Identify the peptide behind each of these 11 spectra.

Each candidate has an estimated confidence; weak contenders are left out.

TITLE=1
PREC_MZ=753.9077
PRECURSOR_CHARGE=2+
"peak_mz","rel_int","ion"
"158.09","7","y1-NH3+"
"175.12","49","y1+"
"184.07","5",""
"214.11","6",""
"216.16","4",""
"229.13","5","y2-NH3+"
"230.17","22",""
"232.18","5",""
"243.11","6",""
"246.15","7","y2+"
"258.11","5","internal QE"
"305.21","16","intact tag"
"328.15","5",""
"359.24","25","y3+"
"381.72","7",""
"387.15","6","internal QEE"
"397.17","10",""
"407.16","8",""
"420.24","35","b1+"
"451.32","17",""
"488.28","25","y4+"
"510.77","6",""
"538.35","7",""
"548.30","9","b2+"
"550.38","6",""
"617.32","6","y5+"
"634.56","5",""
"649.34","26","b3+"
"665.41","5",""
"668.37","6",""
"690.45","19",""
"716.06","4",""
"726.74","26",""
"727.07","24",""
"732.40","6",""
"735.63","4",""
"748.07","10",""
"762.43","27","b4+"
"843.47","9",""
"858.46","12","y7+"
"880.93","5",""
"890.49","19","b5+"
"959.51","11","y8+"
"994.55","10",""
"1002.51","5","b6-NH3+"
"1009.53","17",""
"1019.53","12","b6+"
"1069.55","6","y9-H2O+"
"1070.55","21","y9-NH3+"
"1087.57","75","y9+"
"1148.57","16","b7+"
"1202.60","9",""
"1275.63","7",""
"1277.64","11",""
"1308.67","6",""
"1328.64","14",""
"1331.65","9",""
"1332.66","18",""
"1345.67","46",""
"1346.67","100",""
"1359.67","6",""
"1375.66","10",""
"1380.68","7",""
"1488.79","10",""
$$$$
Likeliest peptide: [TMTpro]-DQTLQEELAR
Match confidence: 99%
Precursor error: -0.1 ppm | Protein's organism: Mus musculus

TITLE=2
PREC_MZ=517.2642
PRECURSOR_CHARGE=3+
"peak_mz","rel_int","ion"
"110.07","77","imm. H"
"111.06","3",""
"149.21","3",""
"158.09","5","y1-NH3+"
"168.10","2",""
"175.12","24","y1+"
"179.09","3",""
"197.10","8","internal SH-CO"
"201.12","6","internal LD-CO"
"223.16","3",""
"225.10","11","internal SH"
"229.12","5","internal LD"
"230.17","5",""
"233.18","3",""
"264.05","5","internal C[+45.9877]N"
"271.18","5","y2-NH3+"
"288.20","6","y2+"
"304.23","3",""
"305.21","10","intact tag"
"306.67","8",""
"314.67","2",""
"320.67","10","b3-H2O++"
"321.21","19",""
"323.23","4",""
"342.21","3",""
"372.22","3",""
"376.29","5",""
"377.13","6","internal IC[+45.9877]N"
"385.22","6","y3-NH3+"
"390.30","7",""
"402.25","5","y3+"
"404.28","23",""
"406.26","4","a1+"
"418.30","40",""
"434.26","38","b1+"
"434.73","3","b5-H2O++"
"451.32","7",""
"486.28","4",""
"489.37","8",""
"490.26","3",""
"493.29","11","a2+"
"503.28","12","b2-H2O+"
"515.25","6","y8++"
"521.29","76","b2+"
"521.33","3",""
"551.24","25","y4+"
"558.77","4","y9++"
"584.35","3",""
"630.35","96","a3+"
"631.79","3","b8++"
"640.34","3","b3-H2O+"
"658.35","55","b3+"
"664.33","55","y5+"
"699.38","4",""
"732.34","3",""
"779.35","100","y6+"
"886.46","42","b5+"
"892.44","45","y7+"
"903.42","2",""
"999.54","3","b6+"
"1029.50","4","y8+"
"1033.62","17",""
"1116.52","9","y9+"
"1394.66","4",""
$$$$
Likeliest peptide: [+304.2071]-ESHLDIC[+45.9877]NLR
Match confidence: 90%
Protein's organism: Mus musculus

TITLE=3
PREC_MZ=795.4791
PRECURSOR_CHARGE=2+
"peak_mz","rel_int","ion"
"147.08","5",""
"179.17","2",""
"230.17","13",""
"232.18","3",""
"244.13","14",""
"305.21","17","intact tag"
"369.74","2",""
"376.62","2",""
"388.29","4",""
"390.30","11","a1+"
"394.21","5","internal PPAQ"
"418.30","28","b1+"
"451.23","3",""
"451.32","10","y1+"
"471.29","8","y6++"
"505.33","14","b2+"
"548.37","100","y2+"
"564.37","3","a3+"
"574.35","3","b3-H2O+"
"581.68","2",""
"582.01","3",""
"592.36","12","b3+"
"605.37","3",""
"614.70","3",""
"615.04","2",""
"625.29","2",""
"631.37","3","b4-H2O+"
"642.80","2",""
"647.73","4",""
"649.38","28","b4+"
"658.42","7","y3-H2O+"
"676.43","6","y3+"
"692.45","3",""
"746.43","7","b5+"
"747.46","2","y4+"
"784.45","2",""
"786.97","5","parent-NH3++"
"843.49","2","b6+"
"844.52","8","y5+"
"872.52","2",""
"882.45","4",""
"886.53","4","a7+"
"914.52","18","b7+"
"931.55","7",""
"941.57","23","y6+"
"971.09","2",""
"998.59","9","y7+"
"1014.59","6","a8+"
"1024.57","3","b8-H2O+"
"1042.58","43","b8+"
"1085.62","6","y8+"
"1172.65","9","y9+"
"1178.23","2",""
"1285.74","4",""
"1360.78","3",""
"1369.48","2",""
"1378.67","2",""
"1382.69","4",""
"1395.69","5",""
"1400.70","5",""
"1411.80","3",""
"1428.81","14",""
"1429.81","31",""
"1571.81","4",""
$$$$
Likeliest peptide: [TMTpro]-LSSGPPAQPK[TMTpro]
Match confidence: 99%
Precursor error: +0.2 ppm

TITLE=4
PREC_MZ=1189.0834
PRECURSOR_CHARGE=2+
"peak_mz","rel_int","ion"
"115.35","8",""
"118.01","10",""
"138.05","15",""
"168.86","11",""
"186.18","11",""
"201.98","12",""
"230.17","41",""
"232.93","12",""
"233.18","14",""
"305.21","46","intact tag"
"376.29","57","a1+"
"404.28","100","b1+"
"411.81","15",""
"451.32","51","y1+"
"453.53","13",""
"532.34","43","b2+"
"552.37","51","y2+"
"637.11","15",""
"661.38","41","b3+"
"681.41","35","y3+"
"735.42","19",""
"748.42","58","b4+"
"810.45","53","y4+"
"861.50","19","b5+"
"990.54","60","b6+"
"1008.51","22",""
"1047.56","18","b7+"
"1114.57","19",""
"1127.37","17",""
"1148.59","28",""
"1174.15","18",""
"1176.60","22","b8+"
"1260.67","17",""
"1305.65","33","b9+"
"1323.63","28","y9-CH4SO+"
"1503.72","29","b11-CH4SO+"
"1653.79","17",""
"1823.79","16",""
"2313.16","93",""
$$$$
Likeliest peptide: [TMTpro]-VQESLEGEEM[Oxidation]DEETK[TMTpro]
Match confidence: 99%
Precursor error: +1.0 ppm

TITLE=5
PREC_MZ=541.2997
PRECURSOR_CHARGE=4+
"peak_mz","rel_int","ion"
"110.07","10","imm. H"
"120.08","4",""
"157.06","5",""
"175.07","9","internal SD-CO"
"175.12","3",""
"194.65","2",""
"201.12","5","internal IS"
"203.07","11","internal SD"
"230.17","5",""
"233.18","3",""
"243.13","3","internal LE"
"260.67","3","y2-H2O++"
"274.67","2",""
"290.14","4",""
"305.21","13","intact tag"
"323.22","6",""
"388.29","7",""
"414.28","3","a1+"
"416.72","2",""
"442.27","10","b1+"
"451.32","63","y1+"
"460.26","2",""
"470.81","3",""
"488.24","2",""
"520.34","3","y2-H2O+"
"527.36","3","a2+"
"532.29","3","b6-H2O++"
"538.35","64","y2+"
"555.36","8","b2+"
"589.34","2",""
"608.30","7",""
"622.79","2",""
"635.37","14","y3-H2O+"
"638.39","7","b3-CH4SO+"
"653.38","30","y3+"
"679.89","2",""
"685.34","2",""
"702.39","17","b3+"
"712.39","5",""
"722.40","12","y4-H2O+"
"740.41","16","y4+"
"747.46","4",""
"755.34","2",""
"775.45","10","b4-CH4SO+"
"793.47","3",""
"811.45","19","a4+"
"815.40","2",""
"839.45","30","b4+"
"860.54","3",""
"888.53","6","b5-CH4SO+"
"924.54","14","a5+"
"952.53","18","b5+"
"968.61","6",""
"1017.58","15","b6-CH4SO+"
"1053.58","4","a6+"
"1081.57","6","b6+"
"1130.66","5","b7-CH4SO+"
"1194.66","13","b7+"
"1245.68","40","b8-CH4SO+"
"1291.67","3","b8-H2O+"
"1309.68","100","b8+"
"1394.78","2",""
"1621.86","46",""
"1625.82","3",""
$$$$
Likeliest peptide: [TMTpro]-HLM[Oxidation]HLELDISDSK[TMTpro]
Match confidence: 99%
Precursor error: -0.1 ppm | Protein's organism: Mus musculus

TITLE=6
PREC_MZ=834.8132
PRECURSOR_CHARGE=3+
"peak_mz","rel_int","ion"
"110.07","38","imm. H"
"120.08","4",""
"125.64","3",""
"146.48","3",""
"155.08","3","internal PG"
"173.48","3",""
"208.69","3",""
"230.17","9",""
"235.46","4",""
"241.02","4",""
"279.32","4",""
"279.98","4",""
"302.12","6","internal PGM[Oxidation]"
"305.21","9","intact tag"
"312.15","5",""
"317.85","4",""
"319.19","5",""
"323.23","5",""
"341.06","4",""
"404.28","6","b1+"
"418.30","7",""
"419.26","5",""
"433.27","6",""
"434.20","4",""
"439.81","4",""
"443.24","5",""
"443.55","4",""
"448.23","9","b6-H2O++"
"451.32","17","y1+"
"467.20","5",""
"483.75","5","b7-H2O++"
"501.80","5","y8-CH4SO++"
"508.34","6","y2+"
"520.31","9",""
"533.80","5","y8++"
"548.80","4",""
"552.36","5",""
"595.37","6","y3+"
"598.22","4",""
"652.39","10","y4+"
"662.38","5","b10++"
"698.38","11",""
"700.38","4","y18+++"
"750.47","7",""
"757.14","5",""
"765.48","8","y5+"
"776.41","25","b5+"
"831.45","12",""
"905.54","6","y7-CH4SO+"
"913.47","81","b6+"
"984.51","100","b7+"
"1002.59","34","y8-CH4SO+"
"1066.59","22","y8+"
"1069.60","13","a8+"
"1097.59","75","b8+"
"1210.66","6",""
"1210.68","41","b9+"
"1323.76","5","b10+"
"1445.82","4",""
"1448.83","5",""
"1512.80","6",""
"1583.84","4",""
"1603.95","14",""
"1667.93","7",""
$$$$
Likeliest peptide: [TMTpro]-VGEGEHAILLLPGM[Oxidation]LGSGK[TMTpro]
Match confidence: 99%
Precursor error: +0.2 ppm | Protein's organism: Mus musculus

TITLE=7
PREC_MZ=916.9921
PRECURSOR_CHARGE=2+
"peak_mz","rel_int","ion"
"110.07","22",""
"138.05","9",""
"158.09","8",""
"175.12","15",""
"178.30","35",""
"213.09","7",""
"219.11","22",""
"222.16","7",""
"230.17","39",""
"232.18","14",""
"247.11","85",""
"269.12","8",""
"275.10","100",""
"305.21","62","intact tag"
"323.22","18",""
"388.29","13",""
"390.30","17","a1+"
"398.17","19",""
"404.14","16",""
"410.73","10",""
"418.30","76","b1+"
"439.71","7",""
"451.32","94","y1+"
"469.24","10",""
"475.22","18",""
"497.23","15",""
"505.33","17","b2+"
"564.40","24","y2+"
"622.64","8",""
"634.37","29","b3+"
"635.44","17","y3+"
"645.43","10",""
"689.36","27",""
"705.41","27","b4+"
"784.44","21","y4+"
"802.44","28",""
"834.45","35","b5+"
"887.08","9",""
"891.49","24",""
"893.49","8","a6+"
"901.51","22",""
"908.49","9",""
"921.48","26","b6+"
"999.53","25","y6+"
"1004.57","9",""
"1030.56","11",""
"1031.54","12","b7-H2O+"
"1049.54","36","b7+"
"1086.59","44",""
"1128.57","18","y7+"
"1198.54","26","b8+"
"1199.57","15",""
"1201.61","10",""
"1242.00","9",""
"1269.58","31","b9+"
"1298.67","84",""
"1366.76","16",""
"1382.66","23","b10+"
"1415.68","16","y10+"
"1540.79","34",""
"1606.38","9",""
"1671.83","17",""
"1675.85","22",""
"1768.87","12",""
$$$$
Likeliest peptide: [+304.2071]-LSEAESQC[+45.9877]ALK[+304.2071]
Match confidence: 90%
Protein's organism: Mus musculus

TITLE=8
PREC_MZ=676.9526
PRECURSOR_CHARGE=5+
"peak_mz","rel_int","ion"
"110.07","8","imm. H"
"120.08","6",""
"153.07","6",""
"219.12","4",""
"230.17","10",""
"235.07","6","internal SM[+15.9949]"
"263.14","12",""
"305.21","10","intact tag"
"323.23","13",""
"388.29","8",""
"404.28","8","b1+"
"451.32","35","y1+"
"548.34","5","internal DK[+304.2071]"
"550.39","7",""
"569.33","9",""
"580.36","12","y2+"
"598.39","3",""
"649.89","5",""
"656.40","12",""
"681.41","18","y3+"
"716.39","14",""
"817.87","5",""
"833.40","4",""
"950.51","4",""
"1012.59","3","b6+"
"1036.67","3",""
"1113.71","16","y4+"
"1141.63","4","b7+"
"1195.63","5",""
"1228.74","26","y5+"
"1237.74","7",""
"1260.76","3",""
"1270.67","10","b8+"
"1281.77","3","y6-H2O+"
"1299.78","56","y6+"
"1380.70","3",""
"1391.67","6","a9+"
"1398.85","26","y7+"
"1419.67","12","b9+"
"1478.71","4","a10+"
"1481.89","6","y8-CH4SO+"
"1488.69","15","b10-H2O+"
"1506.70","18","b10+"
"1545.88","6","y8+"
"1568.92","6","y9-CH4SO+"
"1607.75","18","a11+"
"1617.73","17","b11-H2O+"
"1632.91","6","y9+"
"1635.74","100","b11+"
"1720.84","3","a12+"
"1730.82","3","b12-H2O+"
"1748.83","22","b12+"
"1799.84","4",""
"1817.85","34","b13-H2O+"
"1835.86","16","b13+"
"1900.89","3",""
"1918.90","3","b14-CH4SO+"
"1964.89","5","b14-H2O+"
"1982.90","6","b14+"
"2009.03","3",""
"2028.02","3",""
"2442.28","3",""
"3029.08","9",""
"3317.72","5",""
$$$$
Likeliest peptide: [+304.2071]-VHTVRDEEC[+45.9877]SELSM[+15.9949]VADK[+304.2071]TEK[+304.2071]
Match confidence: 90%

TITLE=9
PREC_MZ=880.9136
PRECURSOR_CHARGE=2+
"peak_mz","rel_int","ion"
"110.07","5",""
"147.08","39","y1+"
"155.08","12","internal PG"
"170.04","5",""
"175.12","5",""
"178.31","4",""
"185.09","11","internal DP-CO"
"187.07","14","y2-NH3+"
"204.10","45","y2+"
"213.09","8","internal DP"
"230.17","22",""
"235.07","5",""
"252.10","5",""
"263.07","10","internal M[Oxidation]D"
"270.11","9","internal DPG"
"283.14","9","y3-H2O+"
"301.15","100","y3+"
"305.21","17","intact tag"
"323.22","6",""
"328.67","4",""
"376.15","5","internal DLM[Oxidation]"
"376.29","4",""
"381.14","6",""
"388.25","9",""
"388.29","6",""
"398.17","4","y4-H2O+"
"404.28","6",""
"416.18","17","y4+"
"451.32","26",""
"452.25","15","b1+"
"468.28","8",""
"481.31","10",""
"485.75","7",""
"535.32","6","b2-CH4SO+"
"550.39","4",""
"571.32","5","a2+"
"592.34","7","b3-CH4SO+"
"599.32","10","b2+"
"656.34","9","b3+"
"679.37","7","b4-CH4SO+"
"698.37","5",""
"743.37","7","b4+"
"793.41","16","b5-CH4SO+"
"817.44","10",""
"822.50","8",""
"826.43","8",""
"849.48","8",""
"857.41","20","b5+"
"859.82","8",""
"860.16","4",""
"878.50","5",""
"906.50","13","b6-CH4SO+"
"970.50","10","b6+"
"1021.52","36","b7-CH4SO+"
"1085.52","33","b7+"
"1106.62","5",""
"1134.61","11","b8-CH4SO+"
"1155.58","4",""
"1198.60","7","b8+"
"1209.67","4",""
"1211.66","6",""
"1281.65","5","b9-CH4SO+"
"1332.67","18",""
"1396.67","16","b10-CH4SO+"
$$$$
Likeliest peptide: [TMTpro]-M[Oxidation]FGSNLDLM[Oxidation]DPGQ
Match confidence: 99%
Precursor error: +2.5 ppm | Protein's organism: Mus musculus

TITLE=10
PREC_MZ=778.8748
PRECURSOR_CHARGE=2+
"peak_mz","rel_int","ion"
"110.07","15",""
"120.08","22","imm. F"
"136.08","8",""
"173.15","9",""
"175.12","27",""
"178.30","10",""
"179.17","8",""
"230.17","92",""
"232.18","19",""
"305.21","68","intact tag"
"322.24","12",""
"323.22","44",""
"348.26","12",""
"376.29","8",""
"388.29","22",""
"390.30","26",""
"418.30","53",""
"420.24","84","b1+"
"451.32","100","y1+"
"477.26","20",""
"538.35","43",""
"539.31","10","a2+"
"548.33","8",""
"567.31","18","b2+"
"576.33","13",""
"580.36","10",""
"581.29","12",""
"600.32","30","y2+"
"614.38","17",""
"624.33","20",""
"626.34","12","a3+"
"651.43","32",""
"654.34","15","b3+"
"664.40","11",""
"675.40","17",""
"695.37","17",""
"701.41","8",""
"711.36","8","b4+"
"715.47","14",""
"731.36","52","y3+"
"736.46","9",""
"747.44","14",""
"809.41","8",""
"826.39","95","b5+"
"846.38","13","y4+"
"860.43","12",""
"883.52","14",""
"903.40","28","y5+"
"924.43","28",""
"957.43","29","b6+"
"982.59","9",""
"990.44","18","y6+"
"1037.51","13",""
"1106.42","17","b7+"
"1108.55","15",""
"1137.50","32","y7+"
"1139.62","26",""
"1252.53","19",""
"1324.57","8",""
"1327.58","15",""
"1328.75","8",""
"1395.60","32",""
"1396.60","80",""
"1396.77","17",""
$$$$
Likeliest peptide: [+304.2071]-DFSGDMC[+45.9877]K[+304.2071]
Match confidence: 90%
Protein's organism: Mus musculus

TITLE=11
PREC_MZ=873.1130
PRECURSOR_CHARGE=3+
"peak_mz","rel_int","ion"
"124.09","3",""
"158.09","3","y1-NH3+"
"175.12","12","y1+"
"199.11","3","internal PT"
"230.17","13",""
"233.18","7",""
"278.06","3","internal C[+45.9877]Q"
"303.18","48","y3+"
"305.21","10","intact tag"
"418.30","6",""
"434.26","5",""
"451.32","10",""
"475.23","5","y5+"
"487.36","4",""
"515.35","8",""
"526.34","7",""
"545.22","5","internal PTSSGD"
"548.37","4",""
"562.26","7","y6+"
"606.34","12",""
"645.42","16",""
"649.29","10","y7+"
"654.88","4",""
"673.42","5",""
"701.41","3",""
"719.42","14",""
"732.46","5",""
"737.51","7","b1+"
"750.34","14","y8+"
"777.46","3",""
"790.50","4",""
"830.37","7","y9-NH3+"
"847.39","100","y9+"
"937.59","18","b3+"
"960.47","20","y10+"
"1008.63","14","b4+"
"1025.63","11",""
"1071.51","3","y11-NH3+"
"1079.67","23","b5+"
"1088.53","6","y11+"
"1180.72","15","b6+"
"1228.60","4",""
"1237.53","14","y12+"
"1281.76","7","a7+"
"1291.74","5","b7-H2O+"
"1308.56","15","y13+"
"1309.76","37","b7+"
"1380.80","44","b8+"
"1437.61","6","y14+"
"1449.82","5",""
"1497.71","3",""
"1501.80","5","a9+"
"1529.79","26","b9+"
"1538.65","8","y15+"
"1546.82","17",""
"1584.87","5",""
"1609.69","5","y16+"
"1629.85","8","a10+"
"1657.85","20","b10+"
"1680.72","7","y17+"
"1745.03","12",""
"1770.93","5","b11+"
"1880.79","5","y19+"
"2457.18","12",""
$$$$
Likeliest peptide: [+304.2071]-K[+304.2071]AEAATEAC[+45.9877]QLPTSSGDAGR
Match confidence: 90%
Protein's organism: Mus musculus

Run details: Species of origin: Mus musculus. Proteins were proteolysed with trypsin. Tandem mass spectra were obtained on Orbitrap Fusion Lumos.